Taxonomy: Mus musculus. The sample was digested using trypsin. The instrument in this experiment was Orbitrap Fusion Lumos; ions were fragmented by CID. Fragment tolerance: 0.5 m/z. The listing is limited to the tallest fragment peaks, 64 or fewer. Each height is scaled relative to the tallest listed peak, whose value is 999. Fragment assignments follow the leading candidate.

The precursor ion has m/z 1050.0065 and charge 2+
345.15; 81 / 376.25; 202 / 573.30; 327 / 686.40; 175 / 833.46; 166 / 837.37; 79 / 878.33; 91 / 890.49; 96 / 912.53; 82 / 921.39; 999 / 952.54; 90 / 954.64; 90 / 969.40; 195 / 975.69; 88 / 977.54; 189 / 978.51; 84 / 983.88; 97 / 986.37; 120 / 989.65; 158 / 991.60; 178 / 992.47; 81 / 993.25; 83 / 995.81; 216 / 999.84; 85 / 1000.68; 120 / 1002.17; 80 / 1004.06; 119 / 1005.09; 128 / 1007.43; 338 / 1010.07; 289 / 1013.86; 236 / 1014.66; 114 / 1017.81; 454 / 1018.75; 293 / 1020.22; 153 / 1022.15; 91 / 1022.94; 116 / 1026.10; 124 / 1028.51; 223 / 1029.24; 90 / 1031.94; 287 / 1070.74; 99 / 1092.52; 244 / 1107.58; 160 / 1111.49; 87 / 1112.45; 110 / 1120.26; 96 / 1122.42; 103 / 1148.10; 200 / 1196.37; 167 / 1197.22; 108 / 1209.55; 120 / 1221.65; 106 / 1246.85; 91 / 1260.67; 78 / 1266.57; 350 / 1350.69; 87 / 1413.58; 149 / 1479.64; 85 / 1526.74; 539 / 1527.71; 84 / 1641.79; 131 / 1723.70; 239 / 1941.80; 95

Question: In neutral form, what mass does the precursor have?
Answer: 2097.998 Da, the result of (m/z minus 1.00728) times 2.

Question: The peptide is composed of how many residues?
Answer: A total of 14 residues.

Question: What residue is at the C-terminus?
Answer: The residue is lysine (K).

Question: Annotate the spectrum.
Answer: b1 = 345.15, y1 = 376.25, b3 = 573.30, b4 = 686.40, b5 = 833.46, y5 = 878.33, b6 = 890.49, b7 = 977.54, b7 isotope = 978.51, y6 = 1007.43, b8 = 1092.52, y7 = 1122.42, y8 = 1209.55, b9 = 1221.65, y9 = 1266.57, b10 = 1350.69, y10 = 1413.58, b11 = 1479.64, y11 = 1526.74, y11 isotope = 1527.71, y12 = 1641.79, b13 = 1723.70

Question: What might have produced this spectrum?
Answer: (tmt)-DIDLFGSDEEEEDK(tmt)
Reliability: 99%

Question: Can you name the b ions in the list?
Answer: b1, b3, b4, b5, b6, b7, b8, b9, b10, b11 and b13.